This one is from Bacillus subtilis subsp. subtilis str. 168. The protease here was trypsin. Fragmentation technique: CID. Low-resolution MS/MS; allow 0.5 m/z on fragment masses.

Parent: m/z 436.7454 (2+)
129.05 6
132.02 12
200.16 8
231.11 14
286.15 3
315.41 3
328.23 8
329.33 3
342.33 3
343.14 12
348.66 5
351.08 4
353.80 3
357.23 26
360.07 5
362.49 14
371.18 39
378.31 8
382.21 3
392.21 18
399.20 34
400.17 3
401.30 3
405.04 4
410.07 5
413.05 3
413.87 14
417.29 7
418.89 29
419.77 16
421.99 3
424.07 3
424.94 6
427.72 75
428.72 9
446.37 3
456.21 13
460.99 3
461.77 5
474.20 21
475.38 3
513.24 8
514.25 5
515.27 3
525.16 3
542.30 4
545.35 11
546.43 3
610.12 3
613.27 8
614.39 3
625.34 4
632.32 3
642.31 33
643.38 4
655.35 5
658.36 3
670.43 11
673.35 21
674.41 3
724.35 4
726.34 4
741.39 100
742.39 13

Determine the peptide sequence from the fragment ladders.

Given a precursor m/z of 436.7454 and a charge of 2+, the neutral mass equals 871.476 Da.

y series from the C-terminal end, starting value H2O + H+ (19.018):
y1 132.02: +113.00 = L/I
y2 231.11: +99.09 = V
y? 417.29: +186.18 = maybe W, or A + D, or E + G, or S + V; order not shown
y? 474.20: +56.91 = G
y? 545.35: +71.15 = A
y? 673.35: +128.00 = K/Q
Mass difference, last y ion to MH+: 199.13 = maybe A + K/Q; order not shown

b series, read from the N-terminus, beginning at a proton (1.007):
b2 200.16: +199.15 = maybe A + K/Q; order not shown
b3 328.23: +128.07 = K/Q
b4 399.20: +70.97 = A
b5 456.21: +57.01 = G
b6 513.24: +57.03 = G
b7 642.31: +129.07 = E
b8 741.39: +99.08 = V
From the final b ion to the full peptide (MH+, water subtracted): 113.08 = L/I

Sequence with mass gaps: [199.15](K/Q)AGGEVL. I and L are not distinguished.

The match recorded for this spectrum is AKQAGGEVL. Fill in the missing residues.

199.15: AK, 199.132 by calculation
The peptide's calculated mass is 871.476 Da.

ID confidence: 99%
Labelled peaks:
132.02,y1
200.16,b2
231.11,y2
328.23,b3
343.14,y3-NH3
371.18,b8²⁺ or a4
382.21,b4-NH3
392.21,y8-H2O²⁺
399.20,b4
400.17,b4 isotope
417.29,y4
427.72,parent-H2O²⁺
456.21,b5
474.20,y5
475.38,y5 isotope
513.24,b6
545.35,y6
546.43,y6 isotope
625.34,b7-NH3
642.31,b7
643.38,b7 isotope
655.35,y7-H2O
673.35,y7
674.41,y7 isotope
724.35,b8-NH3
741.39,b8
742.39,b8 isotope